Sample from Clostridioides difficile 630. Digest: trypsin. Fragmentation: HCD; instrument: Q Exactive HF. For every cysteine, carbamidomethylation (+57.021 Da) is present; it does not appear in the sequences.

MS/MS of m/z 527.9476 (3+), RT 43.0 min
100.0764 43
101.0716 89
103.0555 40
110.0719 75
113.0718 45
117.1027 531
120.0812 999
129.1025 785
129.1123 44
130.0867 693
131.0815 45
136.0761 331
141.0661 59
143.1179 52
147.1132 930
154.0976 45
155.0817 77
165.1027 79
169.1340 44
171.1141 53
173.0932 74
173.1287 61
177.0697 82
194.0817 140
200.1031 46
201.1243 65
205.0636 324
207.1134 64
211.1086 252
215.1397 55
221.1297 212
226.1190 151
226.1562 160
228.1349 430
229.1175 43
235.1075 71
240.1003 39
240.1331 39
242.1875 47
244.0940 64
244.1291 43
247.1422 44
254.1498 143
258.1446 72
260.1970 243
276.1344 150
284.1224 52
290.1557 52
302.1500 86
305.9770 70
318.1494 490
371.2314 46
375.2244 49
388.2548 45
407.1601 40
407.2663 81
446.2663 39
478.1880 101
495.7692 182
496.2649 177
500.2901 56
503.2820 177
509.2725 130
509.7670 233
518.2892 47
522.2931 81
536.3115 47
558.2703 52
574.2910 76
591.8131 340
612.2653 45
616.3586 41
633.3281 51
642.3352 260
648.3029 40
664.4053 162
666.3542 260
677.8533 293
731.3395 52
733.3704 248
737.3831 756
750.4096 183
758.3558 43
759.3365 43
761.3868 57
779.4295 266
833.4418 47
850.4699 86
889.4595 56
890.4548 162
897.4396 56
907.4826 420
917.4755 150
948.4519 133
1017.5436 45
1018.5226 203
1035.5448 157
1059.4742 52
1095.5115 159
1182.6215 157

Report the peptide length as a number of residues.
13 residues in total.

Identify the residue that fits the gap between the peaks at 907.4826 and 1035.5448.
Gap of 128.0622 observed, consistent with residue mass 128.0586 for glutamine (Q).

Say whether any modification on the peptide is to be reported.
No modification to report.

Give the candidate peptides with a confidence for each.
VQATFQQDKEFIK
Confidence: 99%

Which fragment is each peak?
120.0812 immonium F, 147.1132 y1, 129.1025 y1-H2O, 130.0867 y1-NH3, 228.1349 b2, 907.4826 y7, 591.8131 y9^2+, 677.8533 y11^2+, 779.4295 y6, 642.3352 y10^2+, 211.1086 b2-NH3, 733.3704 y12-NH3^2+, 260.1970 y2, 509.7670 y8-NH3^2+, 1018.5226 y8-NH3, 664.4053 y5, 890.4548 y7-NH3, 1035.5448 y8, 1182.6215 y9, 276.1344 int. FQ, 509.2725 y8-H2O^2+, 101.0716 immonium Q, 407.2663 y3, 155.0817 int. AT-H2O, 173.0932 int. AT, 258.1446 int. KE, 244.0940 int. QD, 633.3281 y10-H2O^2+, 242.1875 y2-H2O, 536.3115 y4, 200.1031 int. QA, 1017.5436 y8-H2O, 244.1291 int. DK, 240.1331 int. KE-H2O

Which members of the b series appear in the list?
b2.

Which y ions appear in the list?
y1, y2, y3, y4, y5, y6, y7, y8, y9, y10 and y11.